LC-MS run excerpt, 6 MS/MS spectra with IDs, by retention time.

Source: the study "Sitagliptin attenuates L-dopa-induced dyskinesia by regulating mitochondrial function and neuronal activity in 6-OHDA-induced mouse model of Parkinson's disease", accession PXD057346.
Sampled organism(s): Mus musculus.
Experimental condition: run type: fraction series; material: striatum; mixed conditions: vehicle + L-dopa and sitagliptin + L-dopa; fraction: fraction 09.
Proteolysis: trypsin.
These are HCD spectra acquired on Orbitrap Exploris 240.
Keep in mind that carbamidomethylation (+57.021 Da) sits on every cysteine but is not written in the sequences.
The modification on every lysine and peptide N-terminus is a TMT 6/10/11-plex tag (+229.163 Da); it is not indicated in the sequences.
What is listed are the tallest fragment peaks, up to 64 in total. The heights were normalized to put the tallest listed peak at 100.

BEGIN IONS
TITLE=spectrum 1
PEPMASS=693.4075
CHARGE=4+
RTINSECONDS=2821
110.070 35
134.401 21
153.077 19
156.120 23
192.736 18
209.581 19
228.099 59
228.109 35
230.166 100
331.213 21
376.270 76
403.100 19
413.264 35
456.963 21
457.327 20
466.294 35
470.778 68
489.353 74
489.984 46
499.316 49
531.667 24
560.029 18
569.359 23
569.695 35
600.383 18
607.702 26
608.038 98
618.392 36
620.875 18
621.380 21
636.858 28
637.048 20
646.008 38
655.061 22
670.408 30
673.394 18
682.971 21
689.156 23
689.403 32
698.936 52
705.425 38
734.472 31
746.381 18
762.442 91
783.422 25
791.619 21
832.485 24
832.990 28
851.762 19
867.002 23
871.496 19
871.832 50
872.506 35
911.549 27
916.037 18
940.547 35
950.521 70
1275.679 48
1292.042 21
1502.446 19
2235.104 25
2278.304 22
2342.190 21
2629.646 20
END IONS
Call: TKHDVKVPLDSTGSELK
Estimated probability: 0.99
Runners-up: none
Elemental formula: C112[13C]16H216N26[15N]4O36
Explained intensity: 50%
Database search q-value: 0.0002
Protein's organism: Mus musculus
Neutral mass: 2769.601 Da
Fragment annotation: 110.070 immonium H | 230.166 intact tag | 331.213 b1 | 376.270 y1 | 413.264 b3²⁺ | 457.327 int(VK) | 466.294 b6³⁺ | 470.778 b4²⁺ | 489.353 y2 | 499.316 b7³⁺ | 531.667 b8³⁺ | 569.359 b9³⁺ | 569.695 b9³⁺ isotope | 600.383 y3-H2O | 607.702 b10³⁺ | 618.392 y3 | 689.156 parent-NH3⁴⁺ | 689.403 b13³⁺ | 698.936 b6²⁺ | 705.425 y4 | 762.442 y5 | 916.037 y13²⁺ | 940.547 b4 | 950.521 y7 | 1275.679 y10

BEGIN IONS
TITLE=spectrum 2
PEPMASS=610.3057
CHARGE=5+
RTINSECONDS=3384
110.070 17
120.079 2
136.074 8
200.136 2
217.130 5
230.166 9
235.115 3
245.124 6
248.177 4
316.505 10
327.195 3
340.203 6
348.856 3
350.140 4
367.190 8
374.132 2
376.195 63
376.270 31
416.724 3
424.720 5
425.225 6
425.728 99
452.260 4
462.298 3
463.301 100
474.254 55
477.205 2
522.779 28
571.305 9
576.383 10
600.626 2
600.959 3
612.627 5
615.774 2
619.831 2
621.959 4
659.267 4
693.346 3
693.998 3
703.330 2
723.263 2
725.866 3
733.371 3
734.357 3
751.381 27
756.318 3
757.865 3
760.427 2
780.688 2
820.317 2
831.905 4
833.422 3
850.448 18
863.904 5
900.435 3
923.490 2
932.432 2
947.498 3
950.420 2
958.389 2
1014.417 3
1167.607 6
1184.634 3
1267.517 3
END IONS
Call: RSYDVPPPPM[+15.9949]EPDHPFYSNISK
Estimated probability: 0.99
Runners-up: none
Elemental formula: C133[13C]8H209N31[15N]2O40S
Explained intensity: 86%
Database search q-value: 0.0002
Protein's organism: Mus musculus
Neutral mass: 3046.492 Da
Fragment annotation: 110.070 immonium H | 120.079 immonium F | 136.074 immonium Y | 217.130 int(PF-CO) | 230.166 intact tag | 235.115 int(HP) | 245.124 int(PF) | 350.140 int(PDH) | 367.190 b4-H2O²⁺ | 374.132 int(PM[+15.9949]E) | 376.195 b4²⁺ | 376.270 y1 | 416.724 b5-H2O²⁺ | 425.728 b5²⁺ | 463.301 y2 | 474.254 b6²⁺ | 522.779 b7²⁺ | 571.305 b8²⁺ | 576.383 y3 | 619.831 b9²⁺ | 621.959 b14³⁺ | 693.346 b10²⁺ | 703.330 b16³⁺ | 723.263 int(PM[+15.9949]EPDH) | 733.371 b4-H2O | 734.357 b4-NH3 | 751.381 b4 | 757.865 b11²⁺ | 760.427 y5-NH3 | 831.905 y12²⁺ | 833.422 b5-NH3 | 850.448 b5 | 863.904 b13²⁺ | 923.490 y6-NH3 | 932.432 b14²⁺ | 947.498 b6 | 1167.607 y8-NH3 | 1184.634 y8

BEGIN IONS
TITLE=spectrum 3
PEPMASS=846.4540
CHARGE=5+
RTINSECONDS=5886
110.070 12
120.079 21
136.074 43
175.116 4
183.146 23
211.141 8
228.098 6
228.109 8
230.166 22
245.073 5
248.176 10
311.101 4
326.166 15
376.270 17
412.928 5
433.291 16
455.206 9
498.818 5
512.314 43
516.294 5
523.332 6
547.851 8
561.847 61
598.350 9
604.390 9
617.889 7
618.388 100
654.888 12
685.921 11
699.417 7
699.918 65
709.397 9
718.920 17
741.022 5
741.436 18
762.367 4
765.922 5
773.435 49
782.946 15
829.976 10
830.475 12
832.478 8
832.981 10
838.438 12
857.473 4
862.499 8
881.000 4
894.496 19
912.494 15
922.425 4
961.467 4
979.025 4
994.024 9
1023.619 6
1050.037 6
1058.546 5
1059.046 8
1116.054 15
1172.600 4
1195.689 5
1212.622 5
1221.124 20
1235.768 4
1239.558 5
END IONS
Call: KHGLEVIYM[+15.9949]IEPIDEYCVQQLKEFEGK
Estimated probability: 0.99
Runners-up: none
Elemental formula: C181[13C]16H311N39[15N]4O54S2
Explained intensity: 82%
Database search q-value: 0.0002
Protein's organism: Mus musculus
Neutral mass: 4227.234 Da
Fragment annotation: 110.070 immonium H | 120.079 immonium F | 136.074 immonium Y | 183.146 int(PI-CO) | 211.141 int(PI) | 230.166 intact tag | 245.073 int(DE) | 311.101 int(YM[+15.9949]) | 326.166 int(PID) | 376.270 y1 | 433.291 y2 | 455.206 int(EPID) | 512.314 b5²⁺ | 561.847 b6²⁺ | 598.350 y6²⁺ | 618.388 b7²⁺ | 654.888 y7²⁺ | 699.918 b8²⁺ | 709.397 y4 | 718.920 y8²⁺ | 773.435 b9²⁺ | 782.946 y9²⁺ | 829.976 b10²⁺ | 830.475 b10²⁺ isotope | 832.478 y10²⁺ | 832.981 y10²⁺ isotope | 838.438 y5 | 894.496 b11²⁺ | 912.494 y11²⁺ | 994.024 y12²⁺ | 1023.619 b5 | 1050.037 y13-NH3²⁺ | 1058.546 y13²⁺ | 1059.046 y13²⁺ isotope | 1116.054 y14²⁺ | 1172.600 y15²⁺ | 1195.689 y6 | 1221.124 y16²⁺ | 1235.768 b7

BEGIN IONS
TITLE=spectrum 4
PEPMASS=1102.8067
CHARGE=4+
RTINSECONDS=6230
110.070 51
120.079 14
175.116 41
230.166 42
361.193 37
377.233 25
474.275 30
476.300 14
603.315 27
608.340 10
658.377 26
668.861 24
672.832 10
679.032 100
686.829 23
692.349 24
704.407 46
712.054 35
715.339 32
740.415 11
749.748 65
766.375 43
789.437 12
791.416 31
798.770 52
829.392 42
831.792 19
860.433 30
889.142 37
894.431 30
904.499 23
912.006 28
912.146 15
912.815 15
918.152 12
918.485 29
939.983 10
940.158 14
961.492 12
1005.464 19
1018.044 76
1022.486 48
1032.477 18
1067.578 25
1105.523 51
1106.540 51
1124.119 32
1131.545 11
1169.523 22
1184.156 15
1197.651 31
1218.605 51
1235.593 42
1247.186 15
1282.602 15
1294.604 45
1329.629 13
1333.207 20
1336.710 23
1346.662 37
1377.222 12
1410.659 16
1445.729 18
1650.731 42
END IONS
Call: FVLDCKDKEPDVLFVGDSM[+15.9949]VQLM[+15.9949]QQYEIWR
Estimated probability: 0.99
Runners-up: none
Elemental formula: C190[13C]12H314N43[15N]3O57S3
Explained intensity: 69%
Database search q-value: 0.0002
Protein's organism: Mus musculus
Neutral mass: 4407.198 Da
Fragment annotation: 120.079 immonium F | 175.116 y1 | 230.166 intact tag | 361.193 y2 | 377.233 b1 | 474.275 y3 | 476.300 b2 | 603.315 y4 | 608.340 b9³⁺ | 668.861 b7²⁺ | 679.032 b11³⁺ | 704.407 b4 | 712.054 b12³⁺ | 749.748 b13³⁺ | 766.375 y5 | 798.770 b14³⁺ | 831.792 b15³⁺ | 889.142 b17³⁺ | 894.431 y6 | 912.006 b9²⁺ | 918.152 b18³⁺ | 918.485 b18³⁺ isotope | 1005.464 y7-NH3 | 1018.044 b11²⁺ | 1022.486 y7 | 1067.578 b12²⁺ | 1105.523 y8-CH4SO | 1124.119 b13²⁺ | 1169.523 y8 | 1197.651 b14²⁺ | 1218.605 y9-CH4SO | 1235.593 y26³⁺ | 1247.186 b15²⁺ | 1282.602 y9 | 1333.207 b17²⁺ | 1336.710 b7 | 1346.662 y10-CH4SO | 1410.659 y10 | 1445.729 y11-CH4SO

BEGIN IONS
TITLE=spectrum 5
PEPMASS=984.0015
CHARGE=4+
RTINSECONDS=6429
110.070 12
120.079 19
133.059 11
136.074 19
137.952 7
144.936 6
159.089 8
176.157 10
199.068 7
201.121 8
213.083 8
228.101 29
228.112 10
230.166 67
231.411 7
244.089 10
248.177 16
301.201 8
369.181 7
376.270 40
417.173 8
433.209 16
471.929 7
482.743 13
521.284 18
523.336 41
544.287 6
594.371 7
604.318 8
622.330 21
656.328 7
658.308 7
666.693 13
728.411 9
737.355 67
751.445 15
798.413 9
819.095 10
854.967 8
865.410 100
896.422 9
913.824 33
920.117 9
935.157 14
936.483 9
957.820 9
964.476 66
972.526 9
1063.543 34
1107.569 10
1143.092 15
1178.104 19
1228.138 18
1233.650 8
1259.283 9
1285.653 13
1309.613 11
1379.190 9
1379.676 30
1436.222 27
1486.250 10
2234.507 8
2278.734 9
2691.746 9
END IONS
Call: AGYTDQVVIGMDVAASEFYRSGKYDLDFK
Estimated probability: 0.90
Runners-up: none
Elemental formula: C170[13C]12H277N38[15N]3O53S
Explained intensity: 53%
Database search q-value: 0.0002
Protein's organism: Mus musculus
Neutral mass: 3931.977 Da
Fragment annotation: 120.079 immonium F | 136.074 immonium Y | 230.166 intact tag | 244.089 int(DQ) | 301.201 b1 | 376.270 y1 | 417.173 int(IGMD) | 521.284 b3 | 523.336 y2 | 604.318 b4-H2O | 622.330 b4 | 737.355 b5 | 751.445 y4 | 865.410 b6 | 936.483 a7 | 964.476 b7 | 1063.543 b8 | 1178.104 y16²⁺ | 1233.650 b10 | 1379.190 y20²⁺

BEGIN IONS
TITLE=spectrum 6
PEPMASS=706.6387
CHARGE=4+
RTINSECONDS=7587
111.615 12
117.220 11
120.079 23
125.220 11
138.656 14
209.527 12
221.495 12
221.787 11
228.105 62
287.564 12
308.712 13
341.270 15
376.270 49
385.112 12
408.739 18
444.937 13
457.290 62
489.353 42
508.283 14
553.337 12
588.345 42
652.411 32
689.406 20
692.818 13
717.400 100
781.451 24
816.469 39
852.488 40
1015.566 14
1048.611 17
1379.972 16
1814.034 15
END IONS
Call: GAVPYVQAFDSLLANPVAEYLK
Estimated probability: 0.90
Runners-up: none
Elemental formula: C127[13C]8H209N27[15N]2O36
Explained intensity: 58%
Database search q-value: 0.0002
Protein's organism: Mus musculus
Neutral mass: 2822.526 Da
Fragment annotation: 120.079 immonium F | 376.270 y1 | 457.290 b3 | 489.353 y2 | 652.411 y3 | 689.406 a5 | 717.400 b5 | 781.451 y4 | 816.469 b6 | 852.488 y5 | 1015.566 b8 | 1048.611 y7